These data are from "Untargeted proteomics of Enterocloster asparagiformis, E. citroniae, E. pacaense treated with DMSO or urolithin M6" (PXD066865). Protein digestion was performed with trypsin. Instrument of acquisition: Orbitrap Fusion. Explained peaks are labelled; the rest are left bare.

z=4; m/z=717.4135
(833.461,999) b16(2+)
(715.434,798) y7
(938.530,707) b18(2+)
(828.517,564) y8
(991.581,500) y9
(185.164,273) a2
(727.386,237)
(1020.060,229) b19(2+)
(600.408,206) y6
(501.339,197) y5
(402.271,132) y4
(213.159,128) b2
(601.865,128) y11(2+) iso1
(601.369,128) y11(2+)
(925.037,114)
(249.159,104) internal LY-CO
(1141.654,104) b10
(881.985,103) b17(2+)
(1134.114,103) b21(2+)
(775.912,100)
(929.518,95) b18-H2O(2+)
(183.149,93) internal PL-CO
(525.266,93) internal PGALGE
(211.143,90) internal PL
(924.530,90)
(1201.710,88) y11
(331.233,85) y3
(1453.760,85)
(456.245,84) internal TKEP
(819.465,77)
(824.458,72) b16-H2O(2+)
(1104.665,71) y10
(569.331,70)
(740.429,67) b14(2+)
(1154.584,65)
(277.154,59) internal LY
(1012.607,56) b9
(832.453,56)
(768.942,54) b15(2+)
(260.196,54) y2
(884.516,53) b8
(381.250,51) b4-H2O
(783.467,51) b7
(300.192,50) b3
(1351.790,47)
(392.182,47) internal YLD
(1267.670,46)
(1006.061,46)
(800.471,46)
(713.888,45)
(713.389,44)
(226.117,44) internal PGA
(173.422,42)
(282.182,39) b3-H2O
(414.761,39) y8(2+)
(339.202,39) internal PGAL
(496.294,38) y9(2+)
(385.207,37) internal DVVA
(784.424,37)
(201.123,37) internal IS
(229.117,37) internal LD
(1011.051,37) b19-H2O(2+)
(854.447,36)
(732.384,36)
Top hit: VISVLDRTKEPGALGEPLYLDVVAALK
Confidence: 99%
Modified residues: none
Theoretical neutral mass: 2865.6215 Da
Error: +1.2 ppm
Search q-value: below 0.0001
Protein match: Pyruvate:ferredoxin oxidoreductase (nifJ, A0A3E2VL12)
Protein's organism: Enterocloster citroniae
Neutral mass: 2865.625 Da
Order not shown by the fragments: V1-I2, V4-R7, P11-L14, L26-K27